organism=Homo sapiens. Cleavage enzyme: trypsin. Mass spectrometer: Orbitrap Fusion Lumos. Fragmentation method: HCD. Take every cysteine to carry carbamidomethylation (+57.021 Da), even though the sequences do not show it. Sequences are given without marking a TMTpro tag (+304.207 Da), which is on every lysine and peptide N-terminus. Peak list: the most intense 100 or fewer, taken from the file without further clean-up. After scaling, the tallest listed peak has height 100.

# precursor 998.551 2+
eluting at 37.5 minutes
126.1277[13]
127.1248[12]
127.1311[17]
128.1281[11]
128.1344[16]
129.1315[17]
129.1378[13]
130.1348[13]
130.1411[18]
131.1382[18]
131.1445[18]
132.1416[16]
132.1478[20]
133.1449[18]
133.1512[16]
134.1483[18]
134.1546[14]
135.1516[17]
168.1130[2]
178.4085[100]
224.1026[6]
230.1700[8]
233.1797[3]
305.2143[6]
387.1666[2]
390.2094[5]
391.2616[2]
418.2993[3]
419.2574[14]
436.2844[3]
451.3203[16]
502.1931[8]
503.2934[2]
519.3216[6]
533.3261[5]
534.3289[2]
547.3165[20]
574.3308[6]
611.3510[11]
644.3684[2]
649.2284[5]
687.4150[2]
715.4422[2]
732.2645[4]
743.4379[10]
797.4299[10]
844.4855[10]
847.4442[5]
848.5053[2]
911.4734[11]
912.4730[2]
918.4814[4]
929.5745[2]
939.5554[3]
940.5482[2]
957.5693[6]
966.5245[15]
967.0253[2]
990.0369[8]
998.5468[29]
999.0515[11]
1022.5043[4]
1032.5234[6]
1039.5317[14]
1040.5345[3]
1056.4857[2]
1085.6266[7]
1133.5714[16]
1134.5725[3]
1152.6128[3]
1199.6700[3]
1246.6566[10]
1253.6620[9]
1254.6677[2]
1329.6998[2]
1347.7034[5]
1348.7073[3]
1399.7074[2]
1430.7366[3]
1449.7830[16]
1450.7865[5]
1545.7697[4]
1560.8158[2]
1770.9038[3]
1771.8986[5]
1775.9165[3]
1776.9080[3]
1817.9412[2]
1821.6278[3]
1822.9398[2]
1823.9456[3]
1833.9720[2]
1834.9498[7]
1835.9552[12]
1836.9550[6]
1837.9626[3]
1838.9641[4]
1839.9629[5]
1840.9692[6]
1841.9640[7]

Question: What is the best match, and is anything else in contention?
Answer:
1. NQPVTIQNWCK	0.99

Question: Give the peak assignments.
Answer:
y1+ 451.3203
y2+ 611.3510
y3+ 797.4299
y4+ 911.4734
y5+ 1039.5317
y6+ 1152.6128
y7+ 1253.6620
y9+ 1449.7830
b1+ 419.2574
b2+ 547.3165
b3+ 644.3684
b4+ 743.4379
b5+ 844.4855
b6+ 957.5693
b7+ 1085.6266
b8+ 1199.6700
b10+ 1545.7697
y5-NH3+ 1022.5043
y10-NH3+ 1560.8158
b6-H2O+ 939.5554
a1+ 391.2616
a2+ 519.3216
a4+ 715.4422
a6+ 929.5745
precursor-NH3++ 990.0369
precursor++ 998.5468
whole tag 305.2143
reporter 126.1277
reporter 127.1248
reporter 127.1311
reporter 128.1281
reporter 128.1344
reporter 129.1315
reporter 129.1378
reporter 130.1348
reporter 130.1411
reporter 131.1382
reporter 131.1445
reporter 132.1416
reporter 132.1478
reporter 133.1449
reporter 133.1512
reporter 134.1483
reporter 134.1546
reporter 135.1516
y4+ M+1 912.4730
precursor++ M+1 999.0515
y5+ M+1 1040.5345
y7+ M+1 1254.6677
y9+ M+1 1450.7865

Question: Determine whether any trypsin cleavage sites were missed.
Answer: No.

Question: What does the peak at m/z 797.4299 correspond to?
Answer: The identity of the m/z 797.4299 peak is y3+: the last 3 residues (WCK), charge 1+.

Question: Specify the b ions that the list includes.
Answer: b1, b2, b3, b4, b5, b6, b7, b8 and b10.

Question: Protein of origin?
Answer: Amyloid-beta precursor protein (APP, P05067), residues 89 to 99.